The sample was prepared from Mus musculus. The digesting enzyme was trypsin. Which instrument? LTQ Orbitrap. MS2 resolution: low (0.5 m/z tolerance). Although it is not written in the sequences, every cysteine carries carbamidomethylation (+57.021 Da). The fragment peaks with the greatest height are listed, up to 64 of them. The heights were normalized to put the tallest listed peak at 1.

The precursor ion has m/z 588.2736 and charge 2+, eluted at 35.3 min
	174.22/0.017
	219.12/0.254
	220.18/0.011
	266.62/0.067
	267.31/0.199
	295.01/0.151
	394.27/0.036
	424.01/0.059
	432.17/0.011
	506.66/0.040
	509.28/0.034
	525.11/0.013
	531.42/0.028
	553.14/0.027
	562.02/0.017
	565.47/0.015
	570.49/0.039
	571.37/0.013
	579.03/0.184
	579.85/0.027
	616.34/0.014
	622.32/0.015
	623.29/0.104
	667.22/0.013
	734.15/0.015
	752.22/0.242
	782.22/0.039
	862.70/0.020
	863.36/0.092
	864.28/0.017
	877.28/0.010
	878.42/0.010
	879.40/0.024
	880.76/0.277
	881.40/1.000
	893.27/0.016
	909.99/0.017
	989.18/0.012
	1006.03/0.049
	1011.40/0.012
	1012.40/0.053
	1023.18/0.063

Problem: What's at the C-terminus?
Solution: Lysine, K.

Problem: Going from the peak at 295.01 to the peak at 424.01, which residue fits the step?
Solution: The gap equals 129.00 and corresponds to glutamate (E), which has a residue mass of 129.04.

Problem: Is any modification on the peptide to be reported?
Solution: Reportable modification: yes; a heavy SILAC label on K9.

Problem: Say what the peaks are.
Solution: 394.27: y3 +QLK[+6.0201]; 509.28: y4 +D; 623.29: y5 +N; 752.22: y6 +E; 881.40: y7 +E; 1012.40: y8 +M; 506.66: y8²⁺; 295.01: b2 +YM; 424.01: b3 +E; 553.14: b4 +E; 667.22: b5 +N; 782.22: b6 +D; 863.36: y7-H2O; 579.03: precursor-H2O²⁺

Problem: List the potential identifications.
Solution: YMEENDQLK[+6.0201] (confidence 99%)

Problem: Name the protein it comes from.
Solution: B-cell receptor-associated protein 31 (Bcap31, Q61335), residues 150 to 158.

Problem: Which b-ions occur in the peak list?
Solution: b2, b3, b4, b5 and b6.

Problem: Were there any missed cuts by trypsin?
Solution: It has none.